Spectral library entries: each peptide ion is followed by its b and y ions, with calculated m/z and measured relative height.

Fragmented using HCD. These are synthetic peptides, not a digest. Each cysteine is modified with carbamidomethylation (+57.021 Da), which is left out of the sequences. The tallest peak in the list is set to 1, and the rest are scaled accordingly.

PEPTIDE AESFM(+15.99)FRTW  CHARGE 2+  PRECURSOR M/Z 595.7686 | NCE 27
201.087=0.67 = b2
205.097=0.31 = y1
288.119=0.17 = b3
306.145=0.18 = y2
378.679=0.09 = y5^2
435.187=0.03 = b4
452.213=0.17 = y6^2
462.246=0.23 = y3
493.724=0.02 = b8^2
495.729=0.23 = y7^2
560.250=0.04 = y8^2
582.223=0.03 = b5
609.314=0.59 = y4
756.350=0.63 = y5
885.392=0.12 = b7
903.418=0.32 = y6
986.440=0.07 = b8
990.450=1.00 = y7
1119.493=0.02 = y8

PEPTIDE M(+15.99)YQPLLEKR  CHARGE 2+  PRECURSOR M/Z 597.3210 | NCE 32
175.119=0.08 = y1
303.214=0.13 = y2
311.106=0.15 = b2
378.242=0.04 = y6^2
432.257=0.06 = y3
439.165=0.25 = b3
545.341=0.05 = y4
658.425=0.04 = y5
755.477=1.00 = y6
883.536=0.19 = y7
1046.599=0.04 = y8

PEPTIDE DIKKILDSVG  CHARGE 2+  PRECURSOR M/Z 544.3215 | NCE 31
175.108=0.54 = y2
229.118=0.77 = b2
262.140=0.13 = y3
356.242=0.05 = b6^2
357.213=0.08 = b3
377.167=0.06 = y4
413.755=0.28 = b7^2
430.266=0.36 = y8^2
457.271=0.47 = b8^2
485.308=0.18 = b4
486.808=1.00 = y9^2
490.251=0.07 = y5
506.806=0.54 = b9^2
598.392=0.44 = b5
711.476=0.45 = b6
731.430=0.43 = y7
826.503=0.41 = b7
859.525=0.65 = y8
913.535=0.62 = b8

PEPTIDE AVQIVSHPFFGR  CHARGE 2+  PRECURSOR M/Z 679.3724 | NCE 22
171.113=0.15 = b2
175.119=0.06 = y1
232.140=0.11 = y2
299.171=0.81 = b3
379.209=0.06 = y3
412.255=0.59 = b4
473.748=0.06 = y8^2
511.324=0.36 = b5
526.277=0.05 = y4
530.290=0.19 = y9^2
594.320=1.00 = y10^2
598.356=0.23 = b6
623.330=0.97 = y5
643.854=0.11 = y11^2
735.415=0.31 = b7
760.389=0.43 = y6
847.421=0.89 = y7
946.489=0.71 = y8
979.536=0.04 = b9
1059.573=0.29 = y9
1126.604=0.03 = b10
1187.632=0.08 = y10

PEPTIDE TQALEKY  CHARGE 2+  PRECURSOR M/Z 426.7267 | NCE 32
182.081=0.28 = y1
230.114=0.94 = b2
276.655=0.05 = y4^2
301.151=0.32 = b3
310.176=1.00 = y2
376.203=0.01 = y6^2
414.235=0.03 = b4
439.219=0.40 = y3
543.277=0.02 = b5
552.303=0.27 = y4
623.340=0.70 = y5
751.398=0.04 = y6

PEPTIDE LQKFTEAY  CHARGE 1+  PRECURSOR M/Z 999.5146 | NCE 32
182.081=0.03 = y1
242.150=0.90 = b2
253.118=0.06 = y2
370.245=0.23 = b3
483.209=0.04 = y4
517.313=1.00 = b4
618.361=0.26 = b5
747.404=0.23 = b6
758.372=0.54 = y6
818.441=0.25 = b7
886.430=0.05 = y7

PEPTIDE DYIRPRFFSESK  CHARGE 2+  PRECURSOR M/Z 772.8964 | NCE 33
147.113=0.12 = y1
234.145=0.24 = y2
279.098=0.18 = b2
548.283=0.18 = b4
656.328=0.24 = b10^2
699.844=0.12 = b11^2
715.383=1.00 = y11^2
997.510=0.18 = y8

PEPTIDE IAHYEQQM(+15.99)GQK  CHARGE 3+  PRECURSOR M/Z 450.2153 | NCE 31
147.113=0.48 = y1
185.128=0.08 = b2
275.171=0.09 = y2
307.650=0.16 = b5^2
322.187=0.81 = b3
332.193=1.00 = y3
371.680=0.37 = b6^2
479.228=0.82 = y4
485.251=0.24 = b4
582.759=0.09 = y9^2
601.767=0.23 = b10^2
607.287=0.29 = y5
614.293=0.54 = b5
618.277=0.38 = y10^2
735.345=0.10 = y6
742.352=0.40 = b6
870.410=0.15 = b7
1027.451=0.15 = y8

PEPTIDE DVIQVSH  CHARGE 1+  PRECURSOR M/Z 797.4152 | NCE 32
156.077=0.67 = y1
215.103=0.67 = b2
243.109=1.00 = y2
328.187=0.68 = b3
342.177=0.59 = y3
456.245=0.67 = b4
470.236=0.20 = y4
555.314=0.31 = b5
583.320=0.21 = y5
642.346=0.08 = b6
682.388=0.04 = y6